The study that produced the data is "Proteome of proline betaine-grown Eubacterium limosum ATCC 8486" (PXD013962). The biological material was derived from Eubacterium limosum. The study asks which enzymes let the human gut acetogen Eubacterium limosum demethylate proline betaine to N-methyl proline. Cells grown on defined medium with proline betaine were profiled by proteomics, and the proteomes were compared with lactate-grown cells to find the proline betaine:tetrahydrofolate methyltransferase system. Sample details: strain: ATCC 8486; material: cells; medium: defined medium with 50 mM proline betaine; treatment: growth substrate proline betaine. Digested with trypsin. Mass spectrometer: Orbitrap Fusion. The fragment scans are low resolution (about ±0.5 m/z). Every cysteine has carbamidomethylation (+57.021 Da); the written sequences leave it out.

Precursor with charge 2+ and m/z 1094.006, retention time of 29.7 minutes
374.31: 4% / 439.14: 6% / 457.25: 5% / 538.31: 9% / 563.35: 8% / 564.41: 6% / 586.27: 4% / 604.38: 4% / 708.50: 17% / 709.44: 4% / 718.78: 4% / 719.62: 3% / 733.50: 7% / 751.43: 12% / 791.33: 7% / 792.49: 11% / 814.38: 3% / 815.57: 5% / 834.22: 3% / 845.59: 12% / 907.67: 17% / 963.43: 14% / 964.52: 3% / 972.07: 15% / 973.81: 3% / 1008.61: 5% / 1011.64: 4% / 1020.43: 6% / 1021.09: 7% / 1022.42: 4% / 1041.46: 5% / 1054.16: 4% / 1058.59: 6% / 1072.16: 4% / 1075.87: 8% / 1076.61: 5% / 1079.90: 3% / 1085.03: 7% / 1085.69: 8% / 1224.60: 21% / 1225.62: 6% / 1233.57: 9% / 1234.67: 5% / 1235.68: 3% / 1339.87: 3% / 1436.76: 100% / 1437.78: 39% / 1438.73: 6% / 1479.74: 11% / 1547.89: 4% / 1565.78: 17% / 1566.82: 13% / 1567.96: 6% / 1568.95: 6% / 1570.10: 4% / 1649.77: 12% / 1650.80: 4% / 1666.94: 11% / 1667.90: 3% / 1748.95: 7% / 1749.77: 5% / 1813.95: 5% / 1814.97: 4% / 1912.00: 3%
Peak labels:
y4	538.31
y6	708.50
y7	845.59
y8	1008.61
y10	1224.60
y12	1436.76
y13	1565.78
y14	1666.94
y15	1813.95
y15^2	907.67
y16^2	972.07
b3	374.31
b6	751.43
b8	963.43
b12	1479.74
b14	1649.77
b15	1748.95
b16	1912.00
y13-H2O	1547.89
b5-H2O	604.38
b6-H2O	733.50
precursor-H2O^2	1085.03
y6 isotope	709.44
b8 isotope	964.52
y10 isotope	1225.62
y12 isotope	1437.78
y13 isotope	1566.82
b14 isotope	1650.80
y14 isotope	1667.90
b15 isotope	1749.77
y15 isotope	1814.97
Sequences that fit:
- FPEFTEPDESYHGIVYTR | firm, 99%
Mods: none; Molecular formula: C101H139N23O32; Calculated monoisotopic mass: 2185.9956 Da; Matched intensity: 70%; Backbone bonds with an ion: 12 of 17; Precursor neutral mass: 2185.997 Da; Order not fixed by the main ion series: F1-P2, P7-D8, E9-S10, G13-I14, T17-R18